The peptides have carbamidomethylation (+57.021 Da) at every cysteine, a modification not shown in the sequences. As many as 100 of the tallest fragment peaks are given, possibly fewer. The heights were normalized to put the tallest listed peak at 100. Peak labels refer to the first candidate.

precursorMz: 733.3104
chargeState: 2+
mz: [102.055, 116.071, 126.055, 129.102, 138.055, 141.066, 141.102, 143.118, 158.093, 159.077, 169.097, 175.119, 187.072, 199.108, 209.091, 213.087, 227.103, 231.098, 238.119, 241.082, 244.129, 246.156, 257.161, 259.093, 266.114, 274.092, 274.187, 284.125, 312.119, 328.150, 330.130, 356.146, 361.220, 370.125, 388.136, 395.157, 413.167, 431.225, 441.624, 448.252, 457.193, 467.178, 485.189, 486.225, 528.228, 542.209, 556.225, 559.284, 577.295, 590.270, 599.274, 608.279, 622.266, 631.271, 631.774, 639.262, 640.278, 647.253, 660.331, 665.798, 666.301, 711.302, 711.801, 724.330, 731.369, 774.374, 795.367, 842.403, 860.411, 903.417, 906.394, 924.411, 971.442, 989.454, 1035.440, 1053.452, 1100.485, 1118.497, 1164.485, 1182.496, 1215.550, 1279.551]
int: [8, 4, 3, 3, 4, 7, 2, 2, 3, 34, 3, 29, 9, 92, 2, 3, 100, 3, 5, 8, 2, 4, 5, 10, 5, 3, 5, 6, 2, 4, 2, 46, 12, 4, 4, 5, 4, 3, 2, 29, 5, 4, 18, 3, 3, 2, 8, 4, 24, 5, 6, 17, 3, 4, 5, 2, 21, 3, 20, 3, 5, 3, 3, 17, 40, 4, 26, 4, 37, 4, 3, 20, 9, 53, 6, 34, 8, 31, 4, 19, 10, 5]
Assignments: 175.119 -> y1+, 274.187 -> y2+, 361.220 -> y3+, 448.252 -> y4+, 577.295 -> y5+, 724.330 -> y6+, 795.367 -> y7+, 924.411 -> y8+, 1053.452 -> y9+, 1182.496 -> y10+, 1279.551 -> y11+, 640.278 -> y11++, 187.072 -> b2+, 284.125 -> b3+, 413.167 -> b4+, 542.209 -> b5+, 158.093 -> y1-NH3+, 257.161 -> y2-NH3+, 431.225 -> y4-NH3+, 559.284 -> y5-H2O+, 660.331 -> y6-CH4SO+, 731.369 -> y7-CH4SO+, 860.411 -> y8-CH4SO+, 906.394 -> y8-H2O+, 989.454 -> y9-CH4SO+, 1035.440 -> y9-H2O+, 1118.497 -> y10-CH4SO+, 1164.485 -> y10-H2O+, 1215.550 -> y11-CH4SO+, 608.279 -> y11-CH4SO++, 631.271 -> y11-H2O++, 266.114 -> b3-H2O+, 395.157 -> b4-H2O+, 159.077 -> a2+, 312.119 -> int EEA-H2O, 330.130 -> int EEA, 356.146 -> int PEE, 370.125 -> int EEE-H2O, 388.136 -> int EEE, 485.189 -> int PEEE, 556.225 -> int PEEEA, 102.055 -> immonium E, 631.774 -> y11-H2O++ iso1
Match: DAPEEEAM[Oxidation]ESSVR 0.99
Mods: oxidation on M8; Calculated monoisotopic mass: 1464.6039 Da; Explained intensity: 65%; Bond coverage: 11 of 12; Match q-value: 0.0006; From protein: Polymeric immunoglobulin receptor (Pigr, P15083); Location: 585-597; Precursor neutral mass: 1464.606 Da; Residues the ladder does not order: D1-A2

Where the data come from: The material is from Rattus norvegicus. Sample conditions: method: nanoLC-MS/MS, data-dependent acquisition, label-free. The protein sample was treated with trypsin for digestion.